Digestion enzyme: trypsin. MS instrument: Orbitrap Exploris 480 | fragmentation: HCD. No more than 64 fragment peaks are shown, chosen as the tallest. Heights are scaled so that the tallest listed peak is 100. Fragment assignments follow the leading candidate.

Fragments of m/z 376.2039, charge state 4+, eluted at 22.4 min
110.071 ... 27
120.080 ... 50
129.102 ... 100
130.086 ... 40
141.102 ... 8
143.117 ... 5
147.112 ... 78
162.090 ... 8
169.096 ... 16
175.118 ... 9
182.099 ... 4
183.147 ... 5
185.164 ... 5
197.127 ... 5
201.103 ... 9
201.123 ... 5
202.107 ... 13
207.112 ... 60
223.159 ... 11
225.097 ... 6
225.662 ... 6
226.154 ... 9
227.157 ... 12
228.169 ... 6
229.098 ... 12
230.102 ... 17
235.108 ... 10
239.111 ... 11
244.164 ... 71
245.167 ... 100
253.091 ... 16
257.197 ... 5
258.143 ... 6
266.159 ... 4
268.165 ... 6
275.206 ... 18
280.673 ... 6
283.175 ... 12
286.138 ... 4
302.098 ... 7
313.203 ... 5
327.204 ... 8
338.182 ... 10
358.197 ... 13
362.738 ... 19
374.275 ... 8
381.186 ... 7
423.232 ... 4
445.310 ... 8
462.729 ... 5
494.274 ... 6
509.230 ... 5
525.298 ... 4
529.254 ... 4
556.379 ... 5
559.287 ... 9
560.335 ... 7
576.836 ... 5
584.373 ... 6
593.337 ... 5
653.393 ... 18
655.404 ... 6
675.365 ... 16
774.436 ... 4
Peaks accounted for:
y1	147.112
y2	275.206
y3	374.275
y4	445.310
y4++	223.159
y5	560.335
y5++	280.673
y6	675.365
y6++	338.182
y7	774.436
y10++	576.836
y11+++	423.232
b2	235.108
b9++	529.254
y1-H2O	129.102
y1-NH3	130.086
y2-H2O	257.197
b8-H2O++	462.729
a2	207.112
int DAV	286.138
int DDA	302.098
int DHK	381.186
imm H	110.071
imm F	120.080
Peptide candidates: {"SFDHKLVDDAVKK": 0.99}
Modified residues: none
Explained intensity: 50%
Observed mass: 1500.786 Da
Stretches of unproven order: S1-F2, H4-L6